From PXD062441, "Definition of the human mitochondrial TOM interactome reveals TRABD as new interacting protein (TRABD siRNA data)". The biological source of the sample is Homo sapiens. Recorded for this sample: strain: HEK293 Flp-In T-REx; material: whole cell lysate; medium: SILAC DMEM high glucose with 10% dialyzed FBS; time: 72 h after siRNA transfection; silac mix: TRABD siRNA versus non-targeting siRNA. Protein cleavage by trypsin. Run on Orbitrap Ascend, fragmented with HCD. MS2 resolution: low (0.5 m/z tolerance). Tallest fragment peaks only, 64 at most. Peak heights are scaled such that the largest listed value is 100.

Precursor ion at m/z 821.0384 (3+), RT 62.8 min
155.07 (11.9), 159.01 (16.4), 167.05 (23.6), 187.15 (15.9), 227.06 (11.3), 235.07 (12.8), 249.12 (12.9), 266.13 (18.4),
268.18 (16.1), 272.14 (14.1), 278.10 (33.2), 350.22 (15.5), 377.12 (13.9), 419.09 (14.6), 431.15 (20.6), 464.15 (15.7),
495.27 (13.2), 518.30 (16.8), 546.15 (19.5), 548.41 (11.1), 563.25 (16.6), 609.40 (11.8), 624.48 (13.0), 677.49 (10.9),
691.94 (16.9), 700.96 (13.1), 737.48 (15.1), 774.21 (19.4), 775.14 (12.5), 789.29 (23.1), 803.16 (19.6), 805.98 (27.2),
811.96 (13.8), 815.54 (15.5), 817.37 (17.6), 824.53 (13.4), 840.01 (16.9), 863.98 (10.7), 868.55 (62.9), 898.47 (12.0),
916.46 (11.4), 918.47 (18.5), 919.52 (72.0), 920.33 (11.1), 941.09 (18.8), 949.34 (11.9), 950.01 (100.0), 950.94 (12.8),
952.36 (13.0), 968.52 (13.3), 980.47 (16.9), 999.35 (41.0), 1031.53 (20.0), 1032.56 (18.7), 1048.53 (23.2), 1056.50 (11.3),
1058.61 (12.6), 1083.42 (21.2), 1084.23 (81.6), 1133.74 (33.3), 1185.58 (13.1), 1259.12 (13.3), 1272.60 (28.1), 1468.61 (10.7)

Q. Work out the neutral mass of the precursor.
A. Computed: 2460.093 Da. Method: (m/z − 1.00728) × 3.

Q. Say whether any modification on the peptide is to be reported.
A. Modified: yes (a heavy SILAC label on K20).

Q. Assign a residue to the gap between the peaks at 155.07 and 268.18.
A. Delta = 113.11; match: leucine or isoleucine (L/I) (residue mass 113.08).

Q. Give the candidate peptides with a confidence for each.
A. GEYNVYSTFQSHEPEFDYLK(+8), 99%

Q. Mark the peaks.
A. y1 at 155.07, a2 at 159.01, b2 at 187.15, y2 at 268.18, b3 at 350.22, y3 at 431.15, b4 at 464.15, y4 or b5-NH3 at 546.15, b5 at 563.25, y11-H2O²⁺ at 691.94, y11²⁺ at 700.96, y14²⁺ at 868.55, y7 at 919.52, y7 13C at 920.33, y15-H2O²⁺ at 941.09, y15²⁺ at 950.01, y16²⁺ at 999.35, y8-NH3 at 1031.53, y8 at 1048.53, y17²⁺ at 1056.50, y9 at 1185.58, y10 at 1272.60